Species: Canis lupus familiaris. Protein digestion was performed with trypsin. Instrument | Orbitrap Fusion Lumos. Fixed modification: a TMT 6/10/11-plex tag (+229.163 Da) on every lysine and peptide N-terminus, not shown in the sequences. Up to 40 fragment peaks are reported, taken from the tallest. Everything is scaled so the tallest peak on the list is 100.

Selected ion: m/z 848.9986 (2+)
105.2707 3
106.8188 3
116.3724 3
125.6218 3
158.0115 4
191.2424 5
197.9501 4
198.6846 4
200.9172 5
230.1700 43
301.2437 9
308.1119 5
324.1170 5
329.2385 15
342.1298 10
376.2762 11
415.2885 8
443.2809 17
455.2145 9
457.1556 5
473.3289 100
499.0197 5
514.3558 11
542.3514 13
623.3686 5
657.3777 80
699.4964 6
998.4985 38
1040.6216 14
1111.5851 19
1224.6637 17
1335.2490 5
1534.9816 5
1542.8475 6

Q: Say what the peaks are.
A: y1 +K (376.2762); y2 +P (473.3289); y4 +LI (699.4964); y7 +PED (1040.6216); b1 +V (329.2385); b2 +N (443.2809); b3 +V (542.3514); b4 +D (657.3777); b7 +PED (998.4985); b8 +L (1111.5851); b9 +I (1224.6637); a1 (301.2437); a2 (415.2885); a3 (514.3558); int. DPE-H2O (324.1170); int. DPE (342.1298); int. PEDL (455.2145); int. DPED (457.1556); whole tag (230.1700)

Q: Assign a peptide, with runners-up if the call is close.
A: VNVDPEDLIPK (99%)